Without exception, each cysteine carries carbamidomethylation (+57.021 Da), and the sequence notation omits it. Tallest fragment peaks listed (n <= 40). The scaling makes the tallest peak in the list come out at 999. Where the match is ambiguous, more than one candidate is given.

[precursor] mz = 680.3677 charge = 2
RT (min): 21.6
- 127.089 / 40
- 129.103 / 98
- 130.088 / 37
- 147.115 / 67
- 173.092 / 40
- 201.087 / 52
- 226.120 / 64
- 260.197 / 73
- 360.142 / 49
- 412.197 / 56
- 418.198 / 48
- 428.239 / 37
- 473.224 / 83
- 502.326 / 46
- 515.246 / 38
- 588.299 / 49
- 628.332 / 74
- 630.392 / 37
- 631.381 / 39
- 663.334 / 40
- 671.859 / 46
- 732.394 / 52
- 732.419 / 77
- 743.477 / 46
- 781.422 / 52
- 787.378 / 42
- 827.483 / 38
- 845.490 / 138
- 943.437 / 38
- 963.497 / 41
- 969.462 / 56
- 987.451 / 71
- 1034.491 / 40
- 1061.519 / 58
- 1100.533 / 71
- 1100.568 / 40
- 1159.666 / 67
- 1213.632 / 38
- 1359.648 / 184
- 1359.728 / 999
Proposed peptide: AEADKITEELLK, firm
PTMs: none | Chemical formula: C59H102N14O22 | Matched intensity: 39% | Order not fixed by the main ion series: A1-E2, A3-K5, T7-E8
Peak annotations: 147.115 is y1; 260.197 is y2; 502.326 is y4; 732.419 is y6; 845.490 is y7; 1159.666 is y10; 201.087 is b2; 515.246 is b5; 628.332 is b6; 987.451 is b9; 1100.533 is b10; 1213.632 is b11; 129.103 is y1-H2O; 130.088 is y1-NH3; 827.483 is y7-H2O; 969.462 is b9-H2O; 173.092 is a2; 671.859 is prec-NH3²⁺; 360.142 is int TEE; 473.224 is int ITEE

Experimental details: The sample derives from Taenia hydatigena. The enzyme used for digestion was trypsin. What were the spectra measured on? TripleTOF 5600.